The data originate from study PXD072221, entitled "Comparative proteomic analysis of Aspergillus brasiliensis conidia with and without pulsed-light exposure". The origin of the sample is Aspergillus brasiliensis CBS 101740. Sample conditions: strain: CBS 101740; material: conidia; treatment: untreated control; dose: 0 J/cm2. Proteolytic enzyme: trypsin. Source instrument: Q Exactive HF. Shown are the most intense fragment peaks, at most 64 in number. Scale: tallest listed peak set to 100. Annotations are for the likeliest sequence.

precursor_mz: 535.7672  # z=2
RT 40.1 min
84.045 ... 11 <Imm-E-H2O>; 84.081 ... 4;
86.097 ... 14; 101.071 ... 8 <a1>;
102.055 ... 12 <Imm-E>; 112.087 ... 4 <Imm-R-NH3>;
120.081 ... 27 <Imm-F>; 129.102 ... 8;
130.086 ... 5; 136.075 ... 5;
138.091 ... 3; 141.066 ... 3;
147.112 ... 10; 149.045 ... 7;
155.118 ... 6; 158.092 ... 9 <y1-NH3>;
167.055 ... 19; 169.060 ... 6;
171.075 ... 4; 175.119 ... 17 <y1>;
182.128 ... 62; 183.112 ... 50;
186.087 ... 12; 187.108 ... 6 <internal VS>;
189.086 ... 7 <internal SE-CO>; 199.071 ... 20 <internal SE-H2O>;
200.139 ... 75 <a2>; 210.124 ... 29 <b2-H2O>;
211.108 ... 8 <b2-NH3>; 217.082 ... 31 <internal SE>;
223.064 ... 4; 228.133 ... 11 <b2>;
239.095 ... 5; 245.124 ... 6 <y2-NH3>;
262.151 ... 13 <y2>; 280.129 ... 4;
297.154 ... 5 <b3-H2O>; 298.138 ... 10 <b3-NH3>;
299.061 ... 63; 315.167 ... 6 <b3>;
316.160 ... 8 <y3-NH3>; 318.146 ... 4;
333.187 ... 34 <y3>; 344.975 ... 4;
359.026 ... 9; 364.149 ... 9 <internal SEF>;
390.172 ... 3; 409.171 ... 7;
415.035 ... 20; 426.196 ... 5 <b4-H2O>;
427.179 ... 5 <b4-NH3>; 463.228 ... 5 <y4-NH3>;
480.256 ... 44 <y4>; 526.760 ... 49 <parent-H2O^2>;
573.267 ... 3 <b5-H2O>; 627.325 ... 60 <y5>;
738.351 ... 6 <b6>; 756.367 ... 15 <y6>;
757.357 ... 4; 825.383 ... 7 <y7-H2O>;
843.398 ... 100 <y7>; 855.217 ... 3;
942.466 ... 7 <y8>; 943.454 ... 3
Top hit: QVSEFFASR (confidence 99%)
PTMs: none | Chemical formula: C48H71N13O15 | Calculated monoisotopic mass: 1069.5193 Da | Precursor error: +0.5 ppm | Share of listed intensity explained: 66% | Cleavages seen: 8 of 8 | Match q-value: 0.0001 | Source protein: Nephrocystin 3-like N-terminal domain-containing protein (ASPBRDRAFT_162737, A0A1L9U5M6) | Protein's organism: Aspergillus brasiliensis | Measured neutral mass: 1069.520 Da | Order not fixed by the main ion series: none